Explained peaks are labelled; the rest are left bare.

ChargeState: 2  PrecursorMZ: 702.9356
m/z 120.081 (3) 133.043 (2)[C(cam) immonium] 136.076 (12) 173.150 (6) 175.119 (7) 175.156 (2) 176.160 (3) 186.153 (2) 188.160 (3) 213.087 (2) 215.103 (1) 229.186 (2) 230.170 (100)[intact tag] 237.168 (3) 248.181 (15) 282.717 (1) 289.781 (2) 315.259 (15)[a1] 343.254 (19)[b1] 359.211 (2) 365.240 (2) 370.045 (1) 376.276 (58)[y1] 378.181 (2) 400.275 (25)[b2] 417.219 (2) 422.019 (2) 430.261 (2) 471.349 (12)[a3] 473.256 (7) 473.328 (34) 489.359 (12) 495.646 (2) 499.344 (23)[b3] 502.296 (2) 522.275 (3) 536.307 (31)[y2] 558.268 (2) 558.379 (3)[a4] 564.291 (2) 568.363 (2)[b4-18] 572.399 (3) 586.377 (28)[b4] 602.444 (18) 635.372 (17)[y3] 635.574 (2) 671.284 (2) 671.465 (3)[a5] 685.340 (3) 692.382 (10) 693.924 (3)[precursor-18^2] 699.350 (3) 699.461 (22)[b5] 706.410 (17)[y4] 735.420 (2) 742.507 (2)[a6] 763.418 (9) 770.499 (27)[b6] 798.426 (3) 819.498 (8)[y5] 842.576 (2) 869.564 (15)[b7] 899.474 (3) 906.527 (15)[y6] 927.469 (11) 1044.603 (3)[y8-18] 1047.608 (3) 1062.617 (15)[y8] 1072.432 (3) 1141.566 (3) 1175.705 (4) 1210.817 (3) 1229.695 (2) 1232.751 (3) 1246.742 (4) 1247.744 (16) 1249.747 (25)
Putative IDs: {"[+229.1629]-LGVSLAVC[+57.0215]K[+229.1629]": "99%"}
Mods: a TMT 6/10/11-plex tag on the N-terminus, carbamidomethylation on C8 and a TMT 6/10/11-plex tag on K9 | Calculated monoisotopic mass: 1403.8576 Da | Precursor mass error: -0.7 ppm | Matched intensity: 63% | Bonds covered: 8 of 8 | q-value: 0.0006 | Cleavage: one end was not made by the enzyme

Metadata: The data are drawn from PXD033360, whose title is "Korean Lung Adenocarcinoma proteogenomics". This one is from Homo sapiens. The sample: material: lung tissue; clinical group: never-smoker lung adenocarcinoma without EGFR or ALK alteration; extract: tryptic peptides, high-pH reversed-phase fraction, global proteome; fraction: 3. The proteins underwent trypsin digestion. Instrument used: Q Exactive. Fragmentation used: HCD.